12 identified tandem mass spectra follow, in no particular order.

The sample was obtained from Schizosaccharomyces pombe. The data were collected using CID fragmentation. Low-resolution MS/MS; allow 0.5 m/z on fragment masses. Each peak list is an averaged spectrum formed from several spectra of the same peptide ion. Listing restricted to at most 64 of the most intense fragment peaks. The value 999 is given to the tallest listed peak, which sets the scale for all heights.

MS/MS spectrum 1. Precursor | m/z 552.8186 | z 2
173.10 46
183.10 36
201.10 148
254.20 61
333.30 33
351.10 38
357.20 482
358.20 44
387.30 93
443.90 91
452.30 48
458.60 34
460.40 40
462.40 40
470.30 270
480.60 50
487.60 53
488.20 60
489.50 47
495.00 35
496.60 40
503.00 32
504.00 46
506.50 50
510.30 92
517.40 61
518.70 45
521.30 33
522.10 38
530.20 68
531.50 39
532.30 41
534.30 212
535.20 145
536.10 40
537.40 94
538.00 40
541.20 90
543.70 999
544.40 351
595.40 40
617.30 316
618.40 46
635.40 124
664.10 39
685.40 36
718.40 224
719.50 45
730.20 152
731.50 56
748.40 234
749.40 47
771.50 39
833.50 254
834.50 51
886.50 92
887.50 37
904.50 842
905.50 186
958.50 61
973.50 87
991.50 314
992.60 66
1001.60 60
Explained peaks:
543.70	prec-H2O^2+
904.50	y8
357.20	y3
617.30	y5
991.50	y9
470.30	y4
833.50	y7
748.40	b7
718.40	y6
905.50	y8 iso1
201.10	b2
635.40	b6
387.30	b4
886.50	y8-H2O
443.90	y8-H2O^2+
973.50	y9-H2O
992.60	y9 iso1
254.20	b3-H2O
958.50	b9
488.20	b5
834.50	y7 iso1
452.30	y4-H2O
749.40	b7 iso1
618.40	y5 iso1
173.10	a2
719.50	y6 iso1
358.20	y3 iso1
183.10	b2-H2O
Best hit: ISADTFLPLK (near certain, 99%)
Modified residues: none
Taxon: Schizosaccharomyces pombe
Order taken from the database: P8-L9

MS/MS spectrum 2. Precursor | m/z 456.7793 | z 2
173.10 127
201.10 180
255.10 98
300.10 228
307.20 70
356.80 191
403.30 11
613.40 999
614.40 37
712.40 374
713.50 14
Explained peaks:
613.40	y5
712.40	y6
300.10	b3
356.80	y6^2+
201.10	b2
173.10	a2
307.20	y5^2+
614.40	y5 iso1
713.50	y6 iso1
403.30	y3
Best hit: SIVPLLDR (very likely, 90%)
Modified residues: none
Taxon: Schizosaccharomyces pombe
Order taken from the database: S1-I2, P4-L5, L6-R8

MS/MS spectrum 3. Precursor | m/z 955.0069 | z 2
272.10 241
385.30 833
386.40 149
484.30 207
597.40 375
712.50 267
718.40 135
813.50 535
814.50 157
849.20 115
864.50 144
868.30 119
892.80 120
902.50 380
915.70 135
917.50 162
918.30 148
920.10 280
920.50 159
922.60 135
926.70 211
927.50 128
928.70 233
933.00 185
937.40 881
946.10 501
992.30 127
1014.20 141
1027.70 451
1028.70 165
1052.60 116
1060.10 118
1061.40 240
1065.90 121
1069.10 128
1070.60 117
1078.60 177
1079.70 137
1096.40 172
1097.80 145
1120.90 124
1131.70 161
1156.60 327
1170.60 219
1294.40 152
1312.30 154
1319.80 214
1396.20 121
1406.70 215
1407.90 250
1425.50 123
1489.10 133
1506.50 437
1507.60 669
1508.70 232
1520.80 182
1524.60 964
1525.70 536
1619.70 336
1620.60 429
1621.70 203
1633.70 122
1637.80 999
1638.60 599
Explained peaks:
1637.80	b14
1524.60	b13
385.30	y3
1525.70	b13 iso1
813.50	y7
946.10	prec-H2O^2+
1027.70	y9
597.40	y5
1156.60	y10
712.50	y6
272.10	y2
1406.70	y12
1319.80	y11
484.30	y4
1520.80	y13
1096.40	b9
1028.70	y9 iso1
814.50	y7 iso1
386.40	y3 iso1
864.50	b7-H2O
Best hit: QFLNSYETLTDLVIPR (near certain, 99%)
Modified residues: none
Taxon: Schizosaccharomyces pombe
Order taken from the database: Q1-L3, T8-L9, P15-R16

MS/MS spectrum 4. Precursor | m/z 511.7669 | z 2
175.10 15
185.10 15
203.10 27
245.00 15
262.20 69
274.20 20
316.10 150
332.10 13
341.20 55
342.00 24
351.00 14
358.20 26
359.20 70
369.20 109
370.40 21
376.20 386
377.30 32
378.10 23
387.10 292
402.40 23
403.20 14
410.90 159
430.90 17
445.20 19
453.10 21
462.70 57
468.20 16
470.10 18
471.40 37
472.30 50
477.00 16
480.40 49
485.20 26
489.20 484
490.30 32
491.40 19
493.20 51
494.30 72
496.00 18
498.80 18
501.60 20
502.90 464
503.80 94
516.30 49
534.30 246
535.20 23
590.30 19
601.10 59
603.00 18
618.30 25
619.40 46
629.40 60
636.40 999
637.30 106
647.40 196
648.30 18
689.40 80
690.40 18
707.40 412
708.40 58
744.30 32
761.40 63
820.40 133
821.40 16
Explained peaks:
636.40	y5
489.20	y4
502.90	prec-H2O^2+
707.40	y6
376.20	y3
387.10	b4
534.30	b5
647.40	b6
410.90	y7^2+
316.10	b3
820.40	y7
369.20	b4-H2O
637.30	y5 iso1
689.40	y6-H2O
262.20	y2
761.40	b7
629.40	b6-H2O
708.40	y6 iso1
472.30	y4-NH3
516.30	b5-H2O
377.30	y3 iso1
490.30	y4 iso1
744.30	b7-NH3
203.10	b2
358.20	y3-H2O
618.30	y5-H2O
535.20	b5 iso1
370.40	b4-H2O iso1
648.30	b6 iso1
821.40	y7 iso1
Best hit: SDLAFLNSR (near certain, 99%)
Modified residues: none
Taxon: Schizosaccharomyces pombe
Order taken from the database: S1-D2, S8-R9

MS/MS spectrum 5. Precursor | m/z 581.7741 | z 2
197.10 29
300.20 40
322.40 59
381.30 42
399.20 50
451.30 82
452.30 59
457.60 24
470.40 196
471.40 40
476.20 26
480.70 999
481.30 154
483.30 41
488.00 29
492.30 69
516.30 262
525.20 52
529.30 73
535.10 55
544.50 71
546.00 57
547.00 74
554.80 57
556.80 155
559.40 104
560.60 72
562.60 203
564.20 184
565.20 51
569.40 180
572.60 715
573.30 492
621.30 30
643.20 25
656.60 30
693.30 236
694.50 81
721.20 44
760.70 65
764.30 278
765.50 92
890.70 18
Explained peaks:
480.70	y8^2+
572.60	prec-H2O^2+
764.30	y6
693.30	y5
470.40	b5
451.30	y3
322.40	y2
399.20	b4
381.30	b4-H2O
300.20	b3
471.40	b5 iso1
Best hit: SDPVAIEEM(ox)R (near certain, 99%)
Modified residues: oxidation on M9
Taxon: Schizosaccharomyces pombe
Order taken from the database: S1-D2, I6-E7, M9-R10

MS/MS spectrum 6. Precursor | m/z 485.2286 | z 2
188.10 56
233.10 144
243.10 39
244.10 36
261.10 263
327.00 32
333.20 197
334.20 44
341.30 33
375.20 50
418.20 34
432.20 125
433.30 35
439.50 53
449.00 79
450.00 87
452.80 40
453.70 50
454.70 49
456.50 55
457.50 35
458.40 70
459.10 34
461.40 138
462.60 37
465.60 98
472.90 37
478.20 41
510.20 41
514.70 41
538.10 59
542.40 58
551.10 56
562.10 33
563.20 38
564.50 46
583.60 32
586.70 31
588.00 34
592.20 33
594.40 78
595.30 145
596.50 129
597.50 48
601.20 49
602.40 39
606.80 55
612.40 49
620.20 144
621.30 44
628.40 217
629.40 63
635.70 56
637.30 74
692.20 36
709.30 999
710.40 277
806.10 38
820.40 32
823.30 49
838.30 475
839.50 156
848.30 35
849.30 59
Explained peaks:
709.30	y5
838.30	y6
710.40	y5 iso1
261.10	b2
333.20	y2
595.30	y4
233.10	a2
620.20	b5-NH3
432.20	y3
637.30	b5
538.10	b4
375.20	b3
823.30	b6
621.30	b5-NH3 iso1
510.20	a4
243.10	b2-H2O
433.30	y3 iso1
820.40	y6-H2O
Best hit: MENYVWK (near certain, 99%)
Modified residues: none
Taxon: Schizosaccharomyces pombe
Order taken from the database: none

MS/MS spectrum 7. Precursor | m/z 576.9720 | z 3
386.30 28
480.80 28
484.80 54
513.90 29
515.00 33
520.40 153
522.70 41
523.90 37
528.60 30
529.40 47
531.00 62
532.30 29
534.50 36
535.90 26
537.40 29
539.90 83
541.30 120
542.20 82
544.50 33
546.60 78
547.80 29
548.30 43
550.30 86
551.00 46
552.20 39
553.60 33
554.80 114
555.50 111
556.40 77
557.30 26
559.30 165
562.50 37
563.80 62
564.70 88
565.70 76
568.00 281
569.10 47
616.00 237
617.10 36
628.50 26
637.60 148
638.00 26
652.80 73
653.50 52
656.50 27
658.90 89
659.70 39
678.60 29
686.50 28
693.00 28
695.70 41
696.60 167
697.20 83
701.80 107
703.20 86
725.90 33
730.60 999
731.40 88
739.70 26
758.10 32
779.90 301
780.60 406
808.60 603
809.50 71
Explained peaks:
730.60	y13^2+
808.60	y15^2+
779.90	y14^2+
520.40	y14^3+
637.60	y11^2+
541.30	a6
701.80	y12^2+
703.20	y6
656.50	b7
Best hit: LGVGEISLEKPSDEQK (near certain, 99%)
Modified residues: none
Taxon: Schizosaccharomyces pombe
Order taken from the database: I6-S7, L8-K10, P11-K16

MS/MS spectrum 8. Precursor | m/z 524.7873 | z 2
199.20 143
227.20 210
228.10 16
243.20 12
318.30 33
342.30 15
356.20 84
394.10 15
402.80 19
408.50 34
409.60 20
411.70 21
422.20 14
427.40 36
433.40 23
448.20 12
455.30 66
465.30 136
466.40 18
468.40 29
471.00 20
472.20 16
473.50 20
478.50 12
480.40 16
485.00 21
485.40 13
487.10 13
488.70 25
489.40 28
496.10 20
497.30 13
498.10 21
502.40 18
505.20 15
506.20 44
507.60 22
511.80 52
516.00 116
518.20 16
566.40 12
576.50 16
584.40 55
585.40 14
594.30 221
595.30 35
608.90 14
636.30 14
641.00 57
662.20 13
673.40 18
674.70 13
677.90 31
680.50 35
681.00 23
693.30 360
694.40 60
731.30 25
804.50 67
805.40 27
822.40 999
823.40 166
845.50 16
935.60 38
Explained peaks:
822.40	y7
693.30	y6
594.30	y5
227.20	b2
823.40	y7 iso1
199.20	a2
465.30	y4
516.00	prec-H2O^2+
356.20	b3
804.50	y7-H2O
455.30	b4
694.40	y6 iso1
584.40	b5
935.60	y8
427.40	a4
595.30	y5 iso1
318.30	y3
468.40	y8^2+
731.30	b6
411.70	y7^2+
466.40	y4 iso1
585.40	b5 iso1
Best hit: LLEVEFNGK (near certain, 99%)
Modified residues: none
Taxon: Schizosaccharomyces pombe
Order taken from the database: N7-K9

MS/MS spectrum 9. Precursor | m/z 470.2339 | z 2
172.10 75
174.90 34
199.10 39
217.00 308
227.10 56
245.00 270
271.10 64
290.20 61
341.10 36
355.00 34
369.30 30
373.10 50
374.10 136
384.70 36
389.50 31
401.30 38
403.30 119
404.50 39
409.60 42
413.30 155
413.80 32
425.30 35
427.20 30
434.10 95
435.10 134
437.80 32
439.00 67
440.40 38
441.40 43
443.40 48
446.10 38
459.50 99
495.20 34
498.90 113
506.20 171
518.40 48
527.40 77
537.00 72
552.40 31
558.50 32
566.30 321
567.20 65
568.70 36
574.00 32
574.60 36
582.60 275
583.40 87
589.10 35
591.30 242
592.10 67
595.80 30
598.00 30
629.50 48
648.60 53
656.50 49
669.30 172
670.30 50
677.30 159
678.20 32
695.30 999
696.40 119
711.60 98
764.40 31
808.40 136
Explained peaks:
695.30	y5
566.30	y4
217.00	a2
245.00	b2
677.30	y5-H2O
374.10	b3
808.40	y6
403.30	y3
696.40	y5 iso1
567.20	y4 iso1
290.20	y2
227.10	b2-H2O
Best hit: MLEYIDR (near certain, 99%)
Modified residues: none
Taxon: Schizosaccharomyces pombe
Order taken from the database: D6-R7

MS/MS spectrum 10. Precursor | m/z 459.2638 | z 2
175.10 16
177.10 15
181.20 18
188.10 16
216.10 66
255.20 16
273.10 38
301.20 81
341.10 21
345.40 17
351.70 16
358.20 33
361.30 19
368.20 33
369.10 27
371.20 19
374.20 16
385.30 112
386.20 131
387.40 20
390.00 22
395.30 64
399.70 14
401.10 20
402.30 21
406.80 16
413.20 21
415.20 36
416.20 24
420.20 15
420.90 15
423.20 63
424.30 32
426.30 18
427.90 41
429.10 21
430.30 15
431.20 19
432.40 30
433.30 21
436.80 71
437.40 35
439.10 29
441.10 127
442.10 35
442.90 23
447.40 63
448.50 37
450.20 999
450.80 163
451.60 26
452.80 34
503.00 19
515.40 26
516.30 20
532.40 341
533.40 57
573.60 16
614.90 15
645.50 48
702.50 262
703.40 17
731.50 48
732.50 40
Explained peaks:
450.20	prec-H2O^2+
532.40	y4
702.50	y6
386.20	b4
385.30	y3
216.10	b2
645.50	y5
273.10	b3
402.30	y7^2+
387.40	b4 iso1
703.40	y6 iso1
Best hit: NTGLFPLR (near certain, 99%)
Modified residues: none
Taxon: Schizosaccharomyces pombe
Order taken from the database: P6-R8

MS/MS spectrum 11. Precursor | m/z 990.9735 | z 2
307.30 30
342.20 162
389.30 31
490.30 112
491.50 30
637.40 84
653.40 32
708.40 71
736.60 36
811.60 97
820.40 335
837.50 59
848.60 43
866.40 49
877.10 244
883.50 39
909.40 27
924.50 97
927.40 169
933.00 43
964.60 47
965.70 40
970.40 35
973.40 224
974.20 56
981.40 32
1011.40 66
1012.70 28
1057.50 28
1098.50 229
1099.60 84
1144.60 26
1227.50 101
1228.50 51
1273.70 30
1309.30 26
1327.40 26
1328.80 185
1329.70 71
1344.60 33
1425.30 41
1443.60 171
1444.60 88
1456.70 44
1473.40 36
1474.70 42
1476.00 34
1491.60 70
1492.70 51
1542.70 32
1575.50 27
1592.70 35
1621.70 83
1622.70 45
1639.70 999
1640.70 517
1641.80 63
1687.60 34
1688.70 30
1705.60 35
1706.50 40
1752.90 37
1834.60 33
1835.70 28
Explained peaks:
1639.70	y15
1640.70	y15 iso1
820.40	y15^2+
877.10	y16^2+
1098.50	y10
1328.80	y12
1443.60	y13
342.20	b3
490.30	y4
1227.50	y11
924.50	y8
811.60	y15-H2O^2+
1444.60	y13 iso1
637.40	y5
1099.60	y10 iso1
1621.70	y15-H2O
708.40	y6
1329.70	y12 iso1
1491.60	b14
1011.40	y9
837.50	y7
1492.70	b14 iso1
1228.50	y11 iso1
866.40	b8-NH3
1474.70	b14-NH3
1706.50	b16 iso1
883.50	b8
1752.90	y16
1592.70	b15
1705.60	b16
970.40	b9
1344.60	b13
653.40	b6
1542.70	y14
389.30	y3
1273.70	b12
1057.50	b10
1144.60	b11
Best hit: NNLPVDTESSSEAFTIEK (near certain, 99%)
Modified residues: none
Taxon: Schizosaccharomyces pombe
Order taken from the database: E17-K18

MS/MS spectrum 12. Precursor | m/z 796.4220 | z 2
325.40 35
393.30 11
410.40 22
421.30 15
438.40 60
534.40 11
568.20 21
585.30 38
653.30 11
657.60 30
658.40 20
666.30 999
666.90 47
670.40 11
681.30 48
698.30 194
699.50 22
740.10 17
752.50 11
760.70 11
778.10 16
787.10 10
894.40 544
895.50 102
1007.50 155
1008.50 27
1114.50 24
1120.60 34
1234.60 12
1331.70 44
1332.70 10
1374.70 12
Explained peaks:
666.30	y12^2+
894.40	y8
698.30	b6
1007.50	y9
895.50	y8 iso1
681.30	b6-NH3
1331.70	y12
585.30	b5
1120.60	y10
1008.50	y9 iso1
568.20	b5-NH3
1374.70	b12
1332.70	y12 iso1
Best hit: LFPNLLPSTFEDAK (near certain, 99%)
Modified residues: none
Taxon: Schizosaccharomyces pombe
Order taken from the database: L1-F2, P3-N4, P7-D12, A13-K14